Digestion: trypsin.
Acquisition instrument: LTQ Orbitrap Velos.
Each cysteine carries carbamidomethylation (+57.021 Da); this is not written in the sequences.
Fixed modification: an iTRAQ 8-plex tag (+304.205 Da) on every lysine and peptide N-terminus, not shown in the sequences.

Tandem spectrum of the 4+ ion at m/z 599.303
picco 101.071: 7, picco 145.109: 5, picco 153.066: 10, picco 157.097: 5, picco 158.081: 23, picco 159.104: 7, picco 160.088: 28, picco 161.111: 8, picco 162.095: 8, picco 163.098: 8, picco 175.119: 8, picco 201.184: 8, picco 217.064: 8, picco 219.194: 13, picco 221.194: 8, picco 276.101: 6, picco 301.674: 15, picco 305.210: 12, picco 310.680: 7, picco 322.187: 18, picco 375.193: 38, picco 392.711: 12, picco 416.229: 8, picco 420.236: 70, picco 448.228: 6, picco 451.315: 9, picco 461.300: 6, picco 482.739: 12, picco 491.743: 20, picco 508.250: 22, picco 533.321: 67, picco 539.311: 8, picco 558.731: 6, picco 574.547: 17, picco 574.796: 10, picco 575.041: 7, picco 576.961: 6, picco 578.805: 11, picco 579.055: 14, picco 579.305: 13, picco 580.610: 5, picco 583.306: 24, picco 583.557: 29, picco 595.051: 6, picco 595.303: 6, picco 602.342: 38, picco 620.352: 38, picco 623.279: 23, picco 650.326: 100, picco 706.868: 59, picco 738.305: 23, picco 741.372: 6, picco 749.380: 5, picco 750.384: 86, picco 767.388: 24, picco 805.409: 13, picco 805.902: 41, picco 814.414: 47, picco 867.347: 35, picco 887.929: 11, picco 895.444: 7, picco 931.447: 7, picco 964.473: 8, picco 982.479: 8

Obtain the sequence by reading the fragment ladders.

From precursor m/z 599.303 and charge 4+, the neutral mass comes to 2393.183 Da.

The y series goes from the C-terminus, and its starting value is water plus a proton (19.018):
y1 175.119: +156.101 = R
y2 322.187: +147.068 = F
y ion 508.250: +186.063 = possibly W, or A + D, or E + G
y ion 623.279: +115.029 = D
y ion 738.305: +115.026 = D
y ion 867.347: +129.042 = E
Gap between the last y ion and the whole peptide (MH+): 1526.84 = an open gap

The b-ion series, read from the N-terminus, with a start of 1.007 (one proton):
b1 420.236: +419.229 = D with the terminal +304.21
b2 533.321: +113.085 = L/I
b3 620.352: +87.031 = S
b4 767.388: +147.036 = M(+15.99)
b5 895.444: +128.056 = Q
b6 982.479: +87.035 = S

Given the precursor mass, the b ion at 982.479 and the y ion at 867.347 break bonds that are 545.37 apart: possibly K(+304.21) + L/I

Reading, N- to C-terminus: DLSM(ox)QS[gap 545.37]EDD[gap 186.063]FR (unresolved stretches are given as masses). Each L may be isoleucine.

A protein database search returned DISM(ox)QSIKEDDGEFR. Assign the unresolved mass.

The gap of 545.37 is IK(itraq8), calculated 545.384.
The gap of 186.063 is GE, calculated 186.064.
Calculated mass 2393.199 Da; observed 2393.183 Da.

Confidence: high, 99%
Fragment ions: 175.119 (y1), 322.187 (y2), 508.250 (y4), 623.279 (y5), 738.305 (y6), 867.347 (y7), 650.326 (y8(2+)), 706.868 (y9(2+)), 750.384 (y10(2+)), 814.414 (y11(2+)), 887.929 (y12(2+)), 931.447 (y13(2+)), 420.236 (b1), 533.321 (b2), 620.352 (b3), 767.388 (b4), 895.444 (b5), 982.479 (b6), 741.372 (y10-H2O(2+)), 805.409 (y11-H2O(2+)), 805.902 (y11-NH3(2+)), 602.342 (b3-H2O), 749.380 (b4-H2O), 964.473 (b6-H2O), 583.306 (parent-CH4SO(4+)), 595.051 (parent-NH3(4+)), 276.101 (internal M(ox)Q), 101.071 (imm Q), 305.210 (tag ion), 583.557 (parent-CH4SO(4+) iso1), 595.303 (parent-NH3(4+) iso1)